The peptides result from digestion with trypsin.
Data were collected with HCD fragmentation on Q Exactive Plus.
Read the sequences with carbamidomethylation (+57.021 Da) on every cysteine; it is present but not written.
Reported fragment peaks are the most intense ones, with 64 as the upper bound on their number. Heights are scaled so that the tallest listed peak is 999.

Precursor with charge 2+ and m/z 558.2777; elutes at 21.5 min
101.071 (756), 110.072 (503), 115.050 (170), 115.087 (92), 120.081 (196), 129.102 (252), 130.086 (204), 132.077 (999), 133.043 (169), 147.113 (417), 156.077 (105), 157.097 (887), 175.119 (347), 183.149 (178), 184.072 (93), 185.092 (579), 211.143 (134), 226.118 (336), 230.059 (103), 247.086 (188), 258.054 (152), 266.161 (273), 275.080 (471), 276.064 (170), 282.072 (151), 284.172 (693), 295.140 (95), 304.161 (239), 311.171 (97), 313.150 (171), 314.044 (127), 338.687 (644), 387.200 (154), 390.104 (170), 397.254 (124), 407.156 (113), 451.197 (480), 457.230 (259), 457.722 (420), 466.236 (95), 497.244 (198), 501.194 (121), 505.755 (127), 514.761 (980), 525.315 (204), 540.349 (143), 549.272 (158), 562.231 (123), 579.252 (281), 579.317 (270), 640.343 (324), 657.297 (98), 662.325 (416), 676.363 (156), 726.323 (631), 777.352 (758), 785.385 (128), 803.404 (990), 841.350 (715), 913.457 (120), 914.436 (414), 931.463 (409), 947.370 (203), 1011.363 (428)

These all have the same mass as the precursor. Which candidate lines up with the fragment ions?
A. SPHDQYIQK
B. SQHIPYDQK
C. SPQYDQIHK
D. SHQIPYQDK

C (SPQYDQIHK). b and y ions matched in the spectrum: 5 for A, 3 for B, 11 for C and 3 for D.

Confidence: secure, 99%
Labelled peaks: 101.07: Imm-Q, 110.07: Imm-H, 129.10: y1-H2O, 130.09: y1-NH3, 147.11: y1, 157.10: a2, 185.09: b2, 226.12: int(PQ), 266.16: y2-H2O, 284.17: y2, 295.14: b3-H2O, 313.15: b3, 397.25: y3, 407.16: int(QYD), 457.23: y7-H2O 2+, 457.72: y7-NH3 2+, 466.24: y7 2+, 505.76: y8-H2O 2+, 514.76: y8 2+, 525.32: y4, 549.27: p-H2O 2+, 640.34: y5, 803.40: y6, 913.46: y7-H2O, 914.44: y7-NH3, 931.46: y7
Likely co-fragmented peptide: NCDFQM(+15.99)ER (2+), giving 175.12: y1, 275.08: b2, 304.16: y2, 451.20: y3, 579.25: y4, 726.32: y5, 841.35: y6